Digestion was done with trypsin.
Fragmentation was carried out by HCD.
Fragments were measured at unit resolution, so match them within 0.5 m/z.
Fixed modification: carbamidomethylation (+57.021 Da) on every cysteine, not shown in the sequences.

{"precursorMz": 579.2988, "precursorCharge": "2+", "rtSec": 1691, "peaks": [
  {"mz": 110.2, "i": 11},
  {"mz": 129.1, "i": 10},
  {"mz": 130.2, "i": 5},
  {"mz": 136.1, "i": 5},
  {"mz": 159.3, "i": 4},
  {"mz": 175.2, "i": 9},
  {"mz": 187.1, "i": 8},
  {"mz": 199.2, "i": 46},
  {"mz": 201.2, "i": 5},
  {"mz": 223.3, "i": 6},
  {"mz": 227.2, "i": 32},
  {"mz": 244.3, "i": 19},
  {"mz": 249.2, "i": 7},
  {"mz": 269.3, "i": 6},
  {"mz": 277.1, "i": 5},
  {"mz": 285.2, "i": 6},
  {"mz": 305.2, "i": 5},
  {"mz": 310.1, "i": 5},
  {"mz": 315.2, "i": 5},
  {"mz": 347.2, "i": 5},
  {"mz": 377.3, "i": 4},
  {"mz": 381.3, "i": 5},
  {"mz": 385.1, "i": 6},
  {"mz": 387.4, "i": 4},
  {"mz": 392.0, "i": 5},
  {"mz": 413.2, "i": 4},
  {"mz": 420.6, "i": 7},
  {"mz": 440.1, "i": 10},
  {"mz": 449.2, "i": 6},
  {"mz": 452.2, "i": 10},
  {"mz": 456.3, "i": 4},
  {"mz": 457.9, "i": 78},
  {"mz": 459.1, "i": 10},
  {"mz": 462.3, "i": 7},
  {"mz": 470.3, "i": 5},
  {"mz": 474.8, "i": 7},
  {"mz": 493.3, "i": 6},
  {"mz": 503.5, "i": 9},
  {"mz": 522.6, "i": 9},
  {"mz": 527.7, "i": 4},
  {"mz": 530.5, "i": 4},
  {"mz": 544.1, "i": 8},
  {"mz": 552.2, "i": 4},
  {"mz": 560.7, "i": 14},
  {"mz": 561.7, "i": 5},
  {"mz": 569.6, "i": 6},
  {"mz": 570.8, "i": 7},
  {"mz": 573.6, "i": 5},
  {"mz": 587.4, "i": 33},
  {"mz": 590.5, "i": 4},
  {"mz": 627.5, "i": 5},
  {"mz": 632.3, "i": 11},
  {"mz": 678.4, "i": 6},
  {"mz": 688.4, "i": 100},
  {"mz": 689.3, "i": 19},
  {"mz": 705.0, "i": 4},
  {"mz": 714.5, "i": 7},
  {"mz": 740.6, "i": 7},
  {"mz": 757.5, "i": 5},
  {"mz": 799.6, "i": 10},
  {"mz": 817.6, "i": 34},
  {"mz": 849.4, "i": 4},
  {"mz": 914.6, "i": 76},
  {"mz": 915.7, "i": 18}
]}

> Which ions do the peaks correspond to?
175.2 [y(1) +R], 530.5 [y(5)], 587.4 [y(6) +G], 688.4 [y(7) +T], 817.6 [y(8) +E], 914.6 [y(9) +P], 457.9 [y(9)++], 244.3 [b(3) +SGV], 470.3 [b(5) +PE], 452.2 [b(5)-H2O], 689.3 [y(7) M+1], 915.7 [y(9) M+1]

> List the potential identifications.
{"SGVPETGAQGVR": "99%"}

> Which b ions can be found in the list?
b3 and b5.

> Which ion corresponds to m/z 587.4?
The signal at m/z 587.4 corresponds to y(6), namely the last 6 residues (GAQGVR), charge 1+.

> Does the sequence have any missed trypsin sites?
Missed sites: 0.

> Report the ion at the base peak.
You are looking at y(7) at m/z 688.4, which corresponds to the last 7 residues (TGAQGVR), charge 1+.